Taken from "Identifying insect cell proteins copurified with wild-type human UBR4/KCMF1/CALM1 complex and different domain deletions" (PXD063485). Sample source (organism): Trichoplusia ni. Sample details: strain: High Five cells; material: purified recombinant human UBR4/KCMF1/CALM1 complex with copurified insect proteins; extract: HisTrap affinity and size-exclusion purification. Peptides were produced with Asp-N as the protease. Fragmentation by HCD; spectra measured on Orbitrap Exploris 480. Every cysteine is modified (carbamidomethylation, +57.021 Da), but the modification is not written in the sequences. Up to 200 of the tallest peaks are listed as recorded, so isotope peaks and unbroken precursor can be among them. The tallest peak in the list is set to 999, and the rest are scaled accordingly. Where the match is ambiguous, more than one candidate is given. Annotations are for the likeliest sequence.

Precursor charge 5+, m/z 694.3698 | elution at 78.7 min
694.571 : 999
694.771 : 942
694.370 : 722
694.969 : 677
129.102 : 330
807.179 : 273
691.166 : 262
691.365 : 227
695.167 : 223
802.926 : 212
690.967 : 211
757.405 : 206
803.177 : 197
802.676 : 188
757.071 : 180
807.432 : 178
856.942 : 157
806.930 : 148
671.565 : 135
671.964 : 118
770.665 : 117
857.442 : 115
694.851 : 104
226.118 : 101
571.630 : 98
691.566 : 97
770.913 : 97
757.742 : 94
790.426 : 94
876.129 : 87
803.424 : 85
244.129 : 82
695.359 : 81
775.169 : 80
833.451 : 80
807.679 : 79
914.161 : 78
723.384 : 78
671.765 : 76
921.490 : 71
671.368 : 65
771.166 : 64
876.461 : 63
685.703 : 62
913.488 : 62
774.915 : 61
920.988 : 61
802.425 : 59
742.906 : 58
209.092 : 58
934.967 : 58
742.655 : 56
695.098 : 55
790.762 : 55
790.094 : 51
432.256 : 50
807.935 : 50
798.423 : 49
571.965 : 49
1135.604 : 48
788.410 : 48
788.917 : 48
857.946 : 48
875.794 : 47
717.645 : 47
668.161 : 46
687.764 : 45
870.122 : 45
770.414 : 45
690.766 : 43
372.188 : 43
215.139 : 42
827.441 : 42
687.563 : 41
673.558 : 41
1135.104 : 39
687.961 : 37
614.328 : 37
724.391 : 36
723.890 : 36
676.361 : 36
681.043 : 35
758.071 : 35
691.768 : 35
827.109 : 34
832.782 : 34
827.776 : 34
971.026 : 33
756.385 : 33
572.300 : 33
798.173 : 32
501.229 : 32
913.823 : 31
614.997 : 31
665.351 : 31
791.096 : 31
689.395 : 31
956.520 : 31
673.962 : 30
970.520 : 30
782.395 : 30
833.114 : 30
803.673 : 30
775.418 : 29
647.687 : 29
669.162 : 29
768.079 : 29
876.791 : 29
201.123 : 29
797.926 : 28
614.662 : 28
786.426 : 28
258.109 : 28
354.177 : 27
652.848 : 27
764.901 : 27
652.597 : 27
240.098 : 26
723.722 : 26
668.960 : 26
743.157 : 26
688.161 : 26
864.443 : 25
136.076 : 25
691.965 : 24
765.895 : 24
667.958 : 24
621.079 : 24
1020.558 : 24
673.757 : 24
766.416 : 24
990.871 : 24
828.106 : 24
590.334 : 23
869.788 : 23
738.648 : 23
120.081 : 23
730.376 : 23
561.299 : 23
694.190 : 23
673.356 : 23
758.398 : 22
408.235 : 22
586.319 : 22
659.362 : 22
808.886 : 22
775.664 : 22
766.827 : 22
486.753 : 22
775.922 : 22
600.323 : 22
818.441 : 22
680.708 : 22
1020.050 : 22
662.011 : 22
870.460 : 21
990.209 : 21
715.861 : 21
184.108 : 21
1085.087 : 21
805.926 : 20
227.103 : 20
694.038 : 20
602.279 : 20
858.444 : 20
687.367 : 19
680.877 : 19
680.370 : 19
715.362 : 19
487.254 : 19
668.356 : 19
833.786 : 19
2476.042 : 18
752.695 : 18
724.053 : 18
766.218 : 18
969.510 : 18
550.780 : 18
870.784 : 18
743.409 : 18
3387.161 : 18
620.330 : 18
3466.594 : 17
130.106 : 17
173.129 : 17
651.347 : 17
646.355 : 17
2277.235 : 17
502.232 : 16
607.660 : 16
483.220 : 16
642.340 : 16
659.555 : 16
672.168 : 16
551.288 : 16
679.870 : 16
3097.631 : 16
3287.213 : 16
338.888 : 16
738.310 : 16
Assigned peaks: 432.256 y3, 561.299 y4, 689.395 y5, 818.441 y6, 788.410 y12(2+), 856.942 y13(2+), 571.630 y13(3+), 920.988 y14(2+), 614.328 y14(3+), 970.520 y15(2+), 1020.050 y16(2+), 680.370 y16(3+), 723.384 y17(3+), 1135.104 y18(2+), 757.071 y18(3+), 790.094 y19(3+), 832.782 y20(3+), 875.794 y21(3+), 913.488 y22(3+), 671.368 y27(5+), 244.129 b2, 372.188 b3, 501.229 b4, 602.279 b5, 730.376 b6, 486.753 b8(2+), 550.780 b9(2+), 600.323 b10(2+), 715.362 b12(2+), 764.901 b13(2+), 226.118 b2-H2O, 227.103 b2-NH3, 354.177 b3-H2O, 483.220 b4-H2O, 756.385 b13-NH3(2+), 690.766 precursor-H2O(5+), 690.967 precursor-NH3(5+), 694.370 precursor(5+), 487.254 int. KQET, 502.232 b4 M+1, 571.965 y13(3+) M+1, 572.300 y13(3+) M+2, 614.662 y14(3+) M+1, 614.997 y14(3+) M+2, 671.565 y27(5+) M+1, 671.765 y27(5+) M+2, 671.964 y27(5+) M+3, 680.708 y16(3+) M+1, 681.043 y16(3+) M+2, 691.166 precursor-NH3(5+) M+1, 691.365 precursor-NH3(5+) M+2, 691.566 precursor-NH3(5+) M+3, 694.571 precursor(5+) M+1, 694.771 precursor(5+) M+2, 694.969 precursor(5+) M+3, 715.861 b12(2+) M+1, 723.722 y17(3+) M+1, 724.053 y17(3+) M+2, 724.391 y17(3+) M+3, 757.405 y18(3+) M+1, 757.742 y18(3+) M+2, 758.071 y18(3+) M+3, 788.917 y12(2+) M+1, 790.426 y19(3+) M+1, 790.762 y19(3+) M+2, 791.096 y19(3+) M+3, 833.114 y20(3+) M+1, 833.451 y20(3+) M+2, 833.786 y20(3+) M+3, 857.442 y13(2+) M+1, 857.946 y13(2+) M+2, 858.444 y13(2+) M+3, 876.129 y21(3+) M+1, 876.461 y21(3+) M+2, 876.791 y21(3+) M+3, 913.823 y22(3+) M+1, 914.161 y22(3+) M+2, 921.490 y14(2+) M+1, 971.026 y15(2+) M+1, 1020.558 y16(2+) M+1, 1135.604 y18(2+) M+1
Matches:
* DKQETKIEQVTEVVKHEERMVIEKEKRE, probability 0.99
Mods: none; Formula: C147H251N43O51S; Intensity explained: 59%; Cleavages seen: 20 of 27; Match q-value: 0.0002; Measured neutral mass: 3466.813 Da; Stretches of unproven order: E17-I22, K26-E28